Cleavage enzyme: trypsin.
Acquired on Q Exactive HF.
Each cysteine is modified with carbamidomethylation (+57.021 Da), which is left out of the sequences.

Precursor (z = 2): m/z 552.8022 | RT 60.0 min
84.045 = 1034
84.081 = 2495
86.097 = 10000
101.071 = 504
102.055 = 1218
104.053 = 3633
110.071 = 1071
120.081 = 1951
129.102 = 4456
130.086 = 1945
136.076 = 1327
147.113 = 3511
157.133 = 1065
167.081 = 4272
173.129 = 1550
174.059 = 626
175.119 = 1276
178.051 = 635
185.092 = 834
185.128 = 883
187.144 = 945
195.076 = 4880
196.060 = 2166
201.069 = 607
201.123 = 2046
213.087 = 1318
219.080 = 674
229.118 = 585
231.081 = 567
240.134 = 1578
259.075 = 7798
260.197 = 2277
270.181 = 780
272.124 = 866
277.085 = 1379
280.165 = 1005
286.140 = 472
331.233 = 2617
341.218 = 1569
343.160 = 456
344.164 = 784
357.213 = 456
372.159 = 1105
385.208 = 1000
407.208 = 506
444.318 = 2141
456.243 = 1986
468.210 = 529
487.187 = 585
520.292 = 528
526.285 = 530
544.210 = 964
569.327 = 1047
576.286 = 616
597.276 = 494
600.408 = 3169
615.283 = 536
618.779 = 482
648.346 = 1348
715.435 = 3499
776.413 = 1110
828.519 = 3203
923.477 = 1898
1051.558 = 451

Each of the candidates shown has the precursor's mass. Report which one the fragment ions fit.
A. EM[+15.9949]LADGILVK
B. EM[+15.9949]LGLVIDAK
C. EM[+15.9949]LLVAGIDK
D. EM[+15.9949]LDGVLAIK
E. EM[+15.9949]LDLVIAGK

Candidate D. Matched b and y ions per candidate: 4 for A, 4 for B, 4 for C, 8 for D and 5 for E.

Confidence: confident
Marked peaks: 84.05 (immonium E-H2O), 84.08 (immonium K-NH3), 86.10 (immonium L/I), 102.06 (a1), 104.05 (immonium M), 129.10 (y1-H2O), 130.09 (y1-NH3), 147.11 (y1), 157.13 (int(LA-CO)), 185.13 (int(LA)), 201.12 (int(LD-CO)), 213.09 (b2-CH4SO), 229.12 (int(LD)), 259.08 (b2-H2O), 260.20 (y2), 270.18 (int(GVL)), 272.12 (int(DGV)), 277.09 (b2), 286.14 (int(LDG)), 331.23 (y3), 341.22 (int(GVLA)), 372.16 (b3-H2O), 385.21 (int(LDGV)), 444.32 (y4), 487.19 (b4-H2O), 544.21 (b5-H2O), 600.41 (y6), 715.44 (y7), 828.52 (y8)
Looks chimeric with: MDDIEKFQGAIMTR (3+), giving 175.12 (y1), 407.21 (y3), 520.29 (y4), 648.35 (y6), 776.41 (y7), 923.48 (y8)